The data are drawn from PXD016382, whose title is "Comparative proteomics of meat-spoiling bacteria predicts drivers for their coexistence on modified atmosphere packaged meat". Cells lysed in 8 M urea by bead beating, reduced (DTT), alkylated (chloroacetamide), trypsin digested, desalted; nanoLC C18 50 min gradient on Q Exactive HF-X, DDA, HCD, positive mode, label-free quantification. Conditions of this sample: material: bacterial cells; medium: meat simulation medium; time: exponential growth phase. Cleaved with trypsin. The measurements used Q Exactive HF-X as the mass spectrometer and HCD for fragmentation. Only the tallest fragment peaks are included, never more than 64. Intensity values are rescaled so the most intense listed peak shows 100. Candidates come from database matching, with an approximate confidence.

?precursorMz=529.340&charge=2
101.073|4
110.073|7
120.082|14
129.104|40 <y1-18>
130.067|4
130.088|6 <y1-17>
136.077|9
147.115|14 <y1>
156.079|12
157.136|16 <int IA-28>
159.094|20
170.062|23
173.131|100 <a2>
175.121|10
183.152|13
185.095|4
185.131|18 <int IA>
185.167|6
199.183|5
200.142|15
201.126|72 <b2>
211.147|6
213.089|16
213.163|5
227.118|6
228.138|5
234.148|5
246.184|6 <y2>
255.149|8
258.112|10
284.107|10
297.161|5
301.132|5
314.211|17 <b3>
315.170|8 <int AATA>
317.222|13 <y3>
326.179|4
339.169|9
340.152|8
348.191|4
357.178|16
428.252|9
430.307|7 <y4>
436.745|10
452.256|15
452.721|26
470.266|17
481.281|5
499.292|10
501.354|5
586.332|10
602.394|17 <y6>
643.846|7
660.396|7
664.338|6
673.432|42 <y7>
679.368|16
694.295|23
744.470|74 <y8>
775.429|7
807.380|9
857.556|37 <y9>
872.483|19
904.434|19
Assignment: SLIAATAIAVK, 99%
Modifications: none
Elemental formula: C48H88N12O14
Calculated monoisotopic mass: 1056.6543 Da
Explained intensity: 50%
Bond coverage: 8 of 10
Order not fixed by the main ion series: S1-L2, T6-A7